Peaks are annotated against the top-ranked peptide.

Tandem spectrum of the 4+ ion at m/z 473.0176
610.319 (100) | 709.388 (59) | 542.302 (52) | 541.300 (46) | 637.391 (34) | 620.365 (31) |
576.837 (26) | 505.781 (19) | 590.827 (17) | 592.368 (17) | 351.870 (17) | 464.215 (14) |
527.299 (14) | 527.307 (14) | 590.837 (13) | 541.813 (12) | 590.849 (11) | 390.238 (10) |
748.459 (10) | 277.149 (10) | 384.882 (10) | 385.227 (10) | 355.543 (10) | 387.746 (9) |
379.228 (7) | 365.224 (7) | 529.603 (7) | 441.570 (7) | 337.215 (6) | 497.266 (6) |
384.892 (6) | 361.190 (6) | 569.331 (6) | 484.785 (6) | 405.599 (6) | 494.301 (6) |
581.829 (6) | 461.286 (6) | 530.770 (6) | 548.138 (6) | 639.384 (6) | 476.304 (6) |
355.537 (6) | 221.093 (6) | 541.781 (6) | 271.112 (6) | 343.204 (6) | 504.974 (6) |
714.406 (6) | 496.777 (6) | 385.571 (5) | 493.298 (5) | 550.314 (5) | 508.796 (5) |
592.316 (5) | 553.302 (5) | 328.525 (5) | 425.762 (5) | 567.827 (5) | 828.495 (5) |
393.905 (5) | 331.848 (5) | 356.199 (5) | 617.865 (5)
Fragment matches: 390.238 is y3 +KDK | 553.302 is y4 +Y | 277.149 is y4++ | 610.319 is y5 +G | 709.388 is y6 +V | 620.365 is b5 | 748.459 is b6 +K | 505.781 is b8++ +FD | 541.300 is b9++ +A | 590.837 is b10++ +V | 592.316 is y5-H2O | 496.777 is b8-H2O++ | 497.266 is b8-NH3++ | 581.829 is b10-H2O++ | 592.368 is a5 | 221.093 is internal GY | 464.215 is internal GYKD
Likeliest peptide: HRINVKFDAVVGYKDK (prob. 0.99)
Bonds covered: 8 of 15; Species: Mus musculus; Neutral mass: 1888.041 Da

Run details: Sample species: Mus musculus. Sample details: material: liver; extract: endogenous peptide extract. The peptides went into the measurement without being digested by a protease. Note that the instrument was timsTOF HT.